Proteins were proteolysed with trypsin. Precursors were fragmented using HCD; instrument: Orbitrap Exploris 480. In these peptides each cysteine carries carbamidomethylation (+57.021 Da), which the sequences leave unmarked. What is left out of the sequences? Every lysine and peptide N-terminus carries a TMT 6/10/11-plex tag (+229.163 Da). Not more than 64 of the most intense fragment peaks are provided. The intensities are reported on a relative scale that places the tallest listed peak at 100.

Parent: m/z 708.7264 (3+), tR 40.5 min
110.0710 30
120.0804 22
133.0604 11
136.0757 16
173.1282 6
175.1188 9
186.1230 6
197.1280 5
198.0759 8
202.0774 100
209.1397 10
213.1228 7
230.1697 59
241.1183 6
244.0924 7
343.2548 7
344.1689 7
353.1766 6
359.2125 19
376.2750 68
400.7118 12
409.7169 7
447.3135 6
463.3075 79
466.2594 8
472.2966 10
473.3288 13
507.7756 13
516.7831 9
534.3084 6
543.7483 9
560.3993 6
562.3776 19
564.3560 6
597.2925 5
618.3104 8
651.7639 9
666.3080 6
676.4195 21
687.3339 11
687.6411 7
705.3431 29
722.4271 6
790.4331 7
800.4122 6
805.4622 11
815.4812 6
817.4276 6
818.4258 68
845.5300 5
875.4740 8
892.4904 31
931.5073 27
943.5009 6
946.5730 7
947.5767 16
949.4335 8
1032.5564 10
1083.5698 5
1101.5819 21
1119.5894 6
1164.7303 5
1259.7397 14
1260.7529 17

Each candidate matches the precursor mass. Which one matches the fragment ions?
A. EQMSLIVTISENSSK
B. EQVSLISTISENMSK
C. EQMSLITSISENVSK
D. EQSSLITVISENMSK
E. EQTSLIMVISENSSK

C; EQMSLITSISENVSK. How many b and y ions match? 7 for A, 3 for B, 13 for C, 3 for D and 4 for E.

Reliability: secure
Assignments:
- whole tag, 230.1697
- int(EN), 244.0924
- b1, 359.2125
- y1, 376.2750
- y2, 463.3075
- y3, 562.3776
- b3, 618.3104
- y4, 676.4195
- b4-H2O, 687.3339
- b4, 705.3431
- a5, 790.4331
- b5-H2O, 800.4122
- y5, 805.4622
- b5, 818.4258
- y6, 892.4904
- b6, 931.5073
- b7, 1032.5564
- b8-H2O, 1101.5819
- b8, 1119.5894